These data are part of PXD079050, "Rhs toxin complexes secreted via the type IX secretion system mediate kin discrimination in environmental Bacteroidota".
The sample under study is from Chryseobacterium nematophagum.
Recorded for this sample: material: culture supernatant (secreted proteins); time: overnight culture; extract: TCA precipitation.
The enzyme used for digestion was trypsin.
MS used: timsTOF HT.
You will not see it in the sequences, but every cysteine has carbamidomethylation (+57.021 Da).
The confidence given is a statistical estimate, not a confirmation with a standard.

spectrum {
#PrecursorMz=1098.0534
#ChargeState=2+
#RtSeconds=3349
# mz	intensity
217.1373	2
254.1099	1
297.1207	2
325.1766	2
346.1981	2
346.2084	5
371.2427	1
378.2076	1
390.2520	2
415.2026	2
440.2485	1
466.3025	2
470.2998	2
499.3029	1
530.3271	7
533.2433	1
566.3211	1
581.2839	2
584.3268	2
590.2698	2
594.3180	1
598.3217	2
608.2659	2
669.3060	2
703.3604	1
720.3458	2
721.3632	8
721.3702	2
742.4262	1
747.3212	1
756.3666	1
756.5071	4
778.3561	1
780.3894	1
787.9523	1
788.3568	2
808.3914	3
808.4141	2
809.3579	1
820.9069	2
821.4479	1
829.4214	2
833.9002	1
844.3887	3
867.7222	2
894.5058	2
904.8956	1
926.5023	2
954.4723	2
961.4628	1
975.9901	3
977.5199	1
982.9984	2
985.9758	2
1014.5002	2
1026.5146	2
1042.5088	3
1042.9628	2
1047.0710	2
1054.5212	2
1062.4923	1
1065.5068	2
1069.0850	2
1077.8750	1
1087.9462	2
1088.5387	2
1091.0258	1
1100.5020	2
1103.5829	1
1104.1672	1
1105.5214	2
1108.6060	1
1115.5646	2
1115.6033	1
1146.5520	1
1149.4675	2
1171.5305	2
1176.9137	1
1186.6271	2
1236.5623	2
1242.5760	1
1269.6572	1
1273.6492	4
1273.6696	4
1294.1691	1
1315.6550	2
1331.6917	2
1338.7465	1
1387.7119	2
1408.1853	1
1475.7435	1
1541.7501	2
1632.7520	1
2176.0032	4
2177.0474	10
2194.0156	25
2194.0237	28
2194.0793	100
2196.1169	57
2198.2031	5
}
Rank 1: LMYEALSNSADEDLLAIAQK, probability 90%
Theoretical neutral mass: 2194.0828 Da
Precursor error: +4.3 ppm
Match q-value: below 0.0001
Source protein: Phenylacetate-CoA oxygenase subunit PaaI (paaI, A0A3M7LE12)
Residues: 107-126
Taxon: Chryseobacterium nematophagum
Measured neutral mass: 2194.092 Da
Annotated peaks:
- a2+, 217.14
- y3+, 346.21
- y5+, 530.33
- b5-H2O+, 590.27
- b5+, 608.27
- b6-H2O+, 703.36
- b6+, 721.36
- y7+, 756.51
- b7+, 808.39
- y18++, 975.99
- b10-H2O+, 1062.49
- y10+, 1115.60
- y11+, 1186.63
- y12+, 1273.67
- y13+, 1387.71